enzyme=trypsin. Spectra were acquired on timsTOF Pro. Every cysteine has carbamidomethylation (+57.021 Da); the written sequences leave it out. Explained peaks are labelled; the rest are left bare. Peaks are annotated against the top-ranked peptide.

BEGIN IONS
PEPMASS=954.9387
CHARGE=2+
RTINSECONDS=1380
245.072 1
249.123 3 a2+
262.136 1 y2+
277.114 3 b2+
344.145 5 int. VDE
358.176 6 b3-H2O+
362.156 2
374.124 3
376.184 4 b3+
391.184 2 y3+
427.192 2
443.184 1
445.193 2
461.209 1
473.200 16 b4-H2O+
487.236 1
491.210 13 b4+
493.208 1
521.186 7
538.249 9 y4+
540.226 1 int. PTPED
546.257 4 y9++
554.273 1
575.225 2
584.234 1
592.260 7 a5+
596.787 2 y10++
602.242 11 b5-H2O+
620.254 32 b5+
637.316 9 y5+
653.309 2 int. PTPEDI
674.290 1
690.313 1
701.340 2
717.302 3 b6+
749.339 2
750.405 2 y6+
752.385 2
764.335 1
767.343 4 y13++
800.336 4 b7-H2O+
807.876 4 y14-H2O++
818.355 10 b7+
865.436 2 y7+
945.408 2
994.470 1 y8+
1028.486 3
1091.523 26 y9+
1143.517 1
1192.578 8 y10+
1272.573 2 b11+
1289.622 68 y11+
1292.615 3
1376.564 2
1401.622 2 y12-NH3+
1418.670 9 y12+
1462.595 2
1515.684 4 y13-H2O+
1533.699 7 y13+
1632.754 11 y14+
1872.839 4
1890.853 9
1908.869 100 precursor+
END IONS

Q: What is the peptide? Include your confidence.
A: EFVDEPTPEDIVFEDK
Assignment confidence: 0.99

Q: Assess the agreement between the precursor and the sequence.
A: Error -2.5 ppm vs. calculated m/z 954.9411.

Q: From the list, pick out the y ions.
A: y2, y3, y4, y5, y6, y7, y8, y9, y10, y11, y12, y13 and y14.

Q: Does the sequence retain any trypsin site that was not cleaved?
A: No missed cleavages.

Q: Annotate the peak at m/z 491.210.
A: m/z 491.210, ion b4+, the first 4 residues (EFVD), charge 1+.